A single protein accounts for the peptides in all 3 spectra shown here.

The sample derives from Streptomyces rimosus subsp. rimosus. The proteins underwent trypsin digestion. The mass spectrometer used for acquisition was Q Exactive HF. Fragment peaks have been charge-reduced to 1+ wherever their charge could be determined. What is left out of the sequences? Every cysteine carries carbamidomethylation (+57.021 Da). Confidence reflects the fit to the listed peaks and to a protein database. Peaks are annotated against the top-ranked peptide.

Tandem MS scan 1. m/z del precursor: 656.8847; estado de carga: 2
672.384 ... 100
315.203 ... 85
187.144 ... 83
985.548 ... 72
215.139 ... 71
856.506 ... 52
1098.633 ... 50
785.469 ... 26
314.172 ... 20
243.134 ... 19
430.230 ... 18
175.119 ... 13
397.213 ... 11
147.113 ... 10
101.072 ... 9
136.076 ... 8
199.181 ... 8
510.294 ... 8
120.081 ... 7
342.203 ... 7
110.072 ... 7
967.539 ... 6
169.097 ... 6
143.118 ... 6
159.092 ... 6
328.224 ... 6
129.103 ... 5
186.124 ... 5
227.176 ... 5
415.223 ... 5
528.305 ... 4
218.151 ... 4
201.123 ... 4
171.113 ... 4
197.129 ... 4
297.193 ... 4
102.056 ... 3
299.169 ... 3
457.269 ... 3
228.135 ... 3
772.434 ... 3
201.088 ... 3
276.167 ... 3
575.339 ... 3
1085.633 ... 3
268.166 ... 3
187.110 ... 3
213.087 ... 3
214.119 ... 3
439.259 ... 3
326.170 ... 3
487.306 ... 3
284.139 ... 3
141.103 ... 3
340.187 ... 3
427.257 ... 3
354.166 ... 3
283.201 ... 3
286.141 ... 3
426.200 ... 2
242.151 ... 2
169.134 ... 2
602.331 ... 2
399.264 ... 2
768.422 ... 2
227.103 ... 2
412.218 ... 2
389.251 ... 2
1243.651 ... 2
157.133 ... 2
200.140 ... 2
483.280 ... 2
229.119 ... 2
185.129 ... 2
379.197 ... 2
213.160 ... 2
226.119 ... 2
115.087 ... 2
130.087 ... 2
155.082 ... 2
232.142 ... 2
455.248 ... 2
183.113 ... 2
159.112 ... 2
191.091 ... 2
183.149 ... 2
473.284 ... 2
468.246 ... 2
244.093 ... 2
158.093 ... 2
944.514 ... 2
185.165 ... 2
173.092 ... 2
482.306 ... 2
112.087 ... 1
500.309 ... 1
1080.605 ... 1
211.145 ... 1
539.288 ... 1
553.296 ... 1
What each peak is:
- 175.119: y1 +R
- 276.167: y2 +T
- 389.251: y3 +L
- 672.384: y5 +PW
- 785.469: y6 +L
- 856.506: y7 +A
- 985.548: y8 +E
- 1098.633: y9 +I
- 215.139: b2 +TL
- 328.224: b3 +I
- 457.269: b4 +E
- 528.305: b5 +A
- 158.093: y1-17
- 967.539: y8-18
- 197.129: b2-18
- 439.259: b4-18
- 510.294: b5-18
- 187.144: a2
- 500.309: a5
- 157.133: internal AL-28
- 173.092: internal EA-28
- 183.149: internal LP-28
- 185.129: internal AL
- 199.181: internal LI-28
- 201.088: internal EA
- 211.145: internal LP
- 227.176: internal LI
- 243.134: internal IE
- 284.139: internal PW
- 314.172: internal IEA
- 427.257: internal LIEA
- 102.056: imm E
- 112.087: imm R-17
- 159.092: imm W
Call: TLIEALPWLTR - firm

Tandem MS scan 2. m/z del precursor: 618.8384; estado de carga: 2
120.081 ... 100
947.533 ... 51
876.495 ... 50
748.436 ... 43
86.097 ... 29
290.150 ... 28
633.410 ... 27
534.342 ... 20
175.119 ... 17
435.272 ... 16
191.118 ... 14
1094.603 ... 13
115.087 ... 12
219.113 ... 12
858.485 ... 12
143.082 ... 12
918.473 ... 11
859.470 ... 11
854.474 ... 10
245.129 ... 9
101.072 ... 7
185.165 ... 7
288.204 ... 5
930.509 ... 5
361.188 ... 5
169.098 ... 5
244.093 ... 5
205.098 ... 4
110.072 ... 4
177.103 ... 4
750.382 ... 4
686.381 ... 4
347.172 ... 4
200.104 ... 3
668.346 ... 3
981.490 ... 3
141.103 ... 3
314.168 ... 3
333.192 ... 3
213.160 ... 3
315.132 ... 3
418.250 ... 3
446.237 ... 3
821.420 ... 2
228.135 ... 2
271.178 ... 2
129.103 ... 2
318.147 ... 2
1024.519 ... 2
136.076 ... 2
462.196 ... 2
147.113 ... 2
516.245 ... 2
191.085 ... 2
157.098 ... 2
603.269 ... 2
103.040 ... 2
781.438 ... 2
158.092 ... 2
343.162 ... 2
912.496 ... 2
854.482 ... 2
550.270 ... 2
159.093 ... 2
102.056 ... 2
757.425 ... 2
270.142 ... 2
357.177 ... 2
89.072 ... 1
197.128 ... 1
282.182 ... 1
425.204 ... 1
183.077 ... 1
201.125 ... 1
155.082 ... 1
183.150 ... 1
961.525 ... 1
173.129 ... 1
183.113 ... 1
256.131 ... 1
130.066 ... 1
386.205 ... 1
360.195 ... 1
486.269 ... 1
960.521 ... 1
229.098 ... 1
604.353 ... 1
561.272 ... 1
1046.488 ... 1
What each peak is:
- 175.119: y1 +R
- 288.204: y2 +L
- 435.272: y3 +F
- 534.342: y4 +V
- 633.410: y5 +V
- 748.436: y6 +D
- 876.495: y7 +Q
- 947.533: y8 +A
- 1094.603: y9 +F
- 143.082: b2 +AA
- 290.150: b3 +F
- 361.188: b4 +A
- 158.092: y1-17
- 271.178: y2-17
- 418.250: y3-17
- 858.485: y7-18
- 859.470: y7-17
- 930.509: y8-17
- 115.087: a2
- 333.192: a4
- 191.118: internal AF-28
- 200.104: internal AQ
- 219.113: internal AF
- 244.093: internal QD
- 315.132: internal AQD
- 343.162: internal QDV
- 347.172: internal FAQ
- 462.196: internal FAQD
- 86.097: imm L/I
- 101.072: imm Q
- 120.081: imm F
Call: AAFAQDVVFLR - firm

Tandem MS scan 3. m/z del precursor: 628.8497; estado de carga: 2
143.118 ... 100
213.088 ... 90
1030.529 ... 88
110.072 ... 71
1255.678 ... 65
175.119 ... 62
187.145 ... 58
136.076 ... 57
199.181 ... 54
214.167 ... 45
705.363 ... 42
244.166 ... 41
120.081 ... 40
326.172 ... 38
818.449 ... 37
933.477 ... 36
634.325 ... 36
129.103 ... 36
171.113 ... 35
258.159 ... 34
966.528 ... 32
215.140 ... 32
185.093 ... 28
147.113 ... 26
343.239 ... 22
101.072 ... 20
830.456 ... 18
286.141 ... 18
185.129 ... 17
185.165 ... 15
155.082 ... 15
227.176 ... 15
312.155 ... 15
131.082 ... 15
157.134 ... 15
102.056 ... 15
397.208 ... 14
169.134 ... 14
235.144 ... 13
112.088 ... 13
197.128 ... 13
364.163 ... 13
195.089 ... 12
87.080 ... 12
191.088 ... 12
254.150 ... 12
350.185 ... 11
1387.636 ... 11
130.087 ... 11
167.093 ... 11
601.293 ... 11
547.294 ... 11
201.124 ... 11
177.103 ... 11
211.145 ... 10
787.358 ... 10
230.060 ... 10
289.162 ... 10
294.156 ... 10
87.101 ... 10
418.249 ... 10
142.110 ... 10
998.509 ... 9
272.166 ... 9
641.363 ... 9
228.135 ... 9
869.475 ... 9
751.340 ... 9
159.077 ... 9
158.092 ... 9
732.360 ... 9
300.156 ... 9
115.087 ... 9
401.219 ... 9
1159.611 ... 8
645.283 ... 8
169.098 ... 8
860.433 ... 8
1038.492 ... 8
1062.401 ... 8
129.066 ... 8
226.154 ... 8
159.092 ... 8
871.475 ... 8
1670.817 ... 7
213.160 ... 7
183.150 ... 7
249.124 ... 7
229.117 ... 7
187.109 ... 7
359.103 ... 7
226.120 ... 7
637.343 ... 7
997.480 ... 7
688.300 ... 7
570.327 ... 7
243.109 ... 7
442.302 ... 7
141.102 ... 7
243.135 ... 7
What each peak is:
- 147.113: y1 +K
- 244.166: y2 +P
- 343.239: y3 +V
- 547.294: y5 +GM[+15.9949]
- 634.325: y6 +S
- 705.363: y7 +A
- 818.449: y8 +L
- 933.477: y9 +D
- 1030.529: y10 +P
- 227.176: b2 +LL
- 129.103: y1-18
- 130.087: y1-17
- 226.154: y2-18
- 570.327: y6-64
- 641.363: y7-64
- 401.219: y8-17^2+
- 869.475: y9-64
- 966.528: y10-64
- 199.181: a2
- 300.156: internal DLA
- 326.172: internal LPD
- 397.208: internal PDLA
Call: LLPDLASGM[+15.9949]VPK - firm

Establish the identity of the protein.
Acetylglutamate kinase (argB, A0ABY3ZAL0).

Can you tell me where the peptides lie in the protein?
TLIEALPWLTR (14-24), AAFAQDVVFLR (46-56), LLPDLASGMVPK (243-254).

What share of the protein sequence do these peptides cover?
A total of 34 of 320 residues (11%).